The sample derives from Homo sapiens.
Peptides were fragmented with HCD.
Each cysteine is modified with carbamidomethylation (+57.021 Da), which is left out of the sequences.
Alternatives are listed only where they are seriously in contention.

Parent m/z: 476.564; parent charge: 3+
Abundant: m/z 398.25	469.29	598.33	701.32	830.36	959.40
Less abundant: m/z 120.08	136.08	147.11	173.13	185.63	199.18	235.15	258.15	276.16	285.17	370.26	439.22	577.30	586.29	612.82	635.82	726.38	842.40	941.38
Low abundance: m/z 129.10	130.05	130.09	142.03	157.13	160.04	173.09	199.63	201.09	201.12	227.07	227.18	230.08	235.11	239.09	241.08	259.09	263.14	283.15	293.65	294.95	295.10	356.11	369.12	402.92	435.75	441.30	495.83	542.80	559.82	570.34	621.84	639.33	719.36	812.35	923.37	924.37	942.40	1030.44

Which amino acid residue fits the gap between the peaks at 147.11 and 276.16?
The two peaks differ by 129.05; this matches glutamate (E), residue mass 129.04.

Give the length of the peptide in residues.
The peptide has 11 residues.

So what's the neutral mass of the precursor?
By the relation M = (m/z − 1.00728) × 3, M is 1426.670 Da.

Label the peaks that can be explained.
398.25,b3
469.29,b4
598.33,b5
701.32,y5
959.40,y7
830.36,y6
285.17,b2
439.22,y3
586.29,y4
120.08,immonium F
235.15,b4 2+
276.16,y2
136.08,immonium Y
941.38,y7-H2O
370.26,a3
147.11,y1
842.40,b7
258.15,y2-H2O
812.35,y6-H2O
201.09,internal-AE
129.10,y1-H2O
241.08,internal-EE-H2O
570.34,a5
441.30,a4
259.09,internal-EE
199.63,b3 2+
1030.44,y8
293.65,y4 2+
173.09,internal-AE-CO
130.09,y1-NH3

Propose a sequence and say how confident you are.
  RQIAEEDFYEK (0.99)

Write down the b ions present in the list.
b2, b3, b4, b5 and b7.

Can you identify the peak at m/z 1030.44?
The peak at m/z 1030.44 comes from y8, that is, the last 8 residues (AEEDFYEK), charge 1+.

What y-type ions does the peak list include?
y1, y2, y3, y4, y5, y6, y7 and y8.